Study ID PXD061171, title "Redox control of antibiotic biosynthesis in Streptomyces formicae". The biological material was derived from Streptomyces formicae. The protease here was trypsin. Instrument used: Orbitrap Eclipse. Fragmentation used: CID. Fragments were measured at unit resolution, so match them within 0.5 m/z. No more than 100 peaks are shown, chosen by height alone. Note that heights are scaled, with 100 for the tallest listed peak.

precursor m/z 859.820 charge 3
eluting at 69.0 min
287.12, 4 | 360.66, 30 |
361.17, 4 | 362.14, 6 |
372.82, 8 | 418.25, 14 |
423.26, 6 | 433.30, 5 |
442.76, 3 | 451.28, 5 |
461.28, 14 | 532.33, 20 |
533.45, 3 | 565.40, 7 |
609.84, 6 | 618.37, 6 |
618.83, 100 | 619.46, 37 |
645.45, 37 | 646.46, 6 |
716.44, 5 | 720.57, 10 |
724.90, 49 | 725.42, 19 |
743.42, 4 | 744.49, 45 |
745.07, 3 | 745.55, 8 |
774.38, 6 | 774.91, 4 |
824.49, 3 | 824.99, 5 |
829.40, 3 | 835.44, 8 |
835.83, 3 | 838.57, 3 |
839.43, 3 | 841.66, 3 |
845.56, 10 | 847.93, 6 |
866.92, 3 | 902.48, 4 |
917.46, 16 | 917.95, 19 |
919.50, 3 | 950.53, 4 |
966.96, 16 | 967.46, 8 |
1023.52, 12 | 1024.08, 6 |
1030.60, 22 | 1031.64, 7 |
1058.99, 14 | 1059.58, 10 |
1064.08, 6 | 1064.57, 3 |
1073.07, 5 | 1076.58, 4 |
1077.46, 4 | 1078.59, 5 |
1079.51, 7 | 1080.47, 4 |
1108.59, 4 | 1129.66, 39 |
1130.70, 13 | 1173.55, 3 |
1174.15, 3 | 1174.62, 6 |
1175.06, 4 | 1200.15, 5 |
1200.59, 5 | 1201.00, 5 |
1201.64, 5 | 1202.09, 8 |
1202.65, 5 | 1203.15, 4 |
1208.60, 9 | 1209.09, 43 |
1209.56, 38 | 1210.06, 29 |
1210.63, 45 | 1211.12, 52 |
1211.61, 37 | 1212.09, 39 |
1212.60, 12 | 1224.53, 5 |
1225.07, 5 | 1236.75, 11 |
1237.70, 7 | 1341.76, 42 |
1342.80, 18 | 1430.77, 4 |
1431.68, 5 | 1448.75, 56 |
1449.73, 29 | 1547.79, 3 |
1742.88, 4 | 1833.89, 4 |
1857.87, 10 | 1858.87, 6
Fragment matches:
360.66: y3^2
362.14: b1
418.25: y4^2
451.28: y1
461.28: b2
532.33: b3
533.45: b3+i
618.83: y9^2
645.45: b4
646.46: b4+i
720.57: y3
724.90: y11^2
744.49: b5
774.38: y12^2
835.44: y4
838.57: y13^2
845.56: b6
866.92: y14^2
902.48: b7
917.95: y15^2
950.53: y5
966.96: y16^2
1023.52: y17^2
1030.60: b8
1031.64: b8+i
1058.99: y18^2
1064.08: b19^2
1078.59: y7
1108.59: y19^2
1129.66: b9
1130.70: b9+i
1236.75: y9
1237.70: y9+i
1341.76: b11
1342.80: b11+i
1430.77: y11-H2O
1431.68: y11-NH3
1448.75: y11
1449.73: y11+i
1547.79: y12
1742.88: b16
1833.89: y15
1857.87: b17
1858.87: b17+i
Interpretation: (tmtpro)-GVALVTGQVPDGTGADDLRK(tmtpro) (prob. 0.99)
Modified residues: a TMTpro tag on the N-terminus and a TMTpro tag on K20
Share of listed intensity explained: 55%
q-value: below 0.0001
Protein: Alanine--tRNA ligase (alaS, A0A291Q3J4)
Protein positions: 779-798
Organism: Streptomyces formicae
Measured neutral mass: 2576.438 Da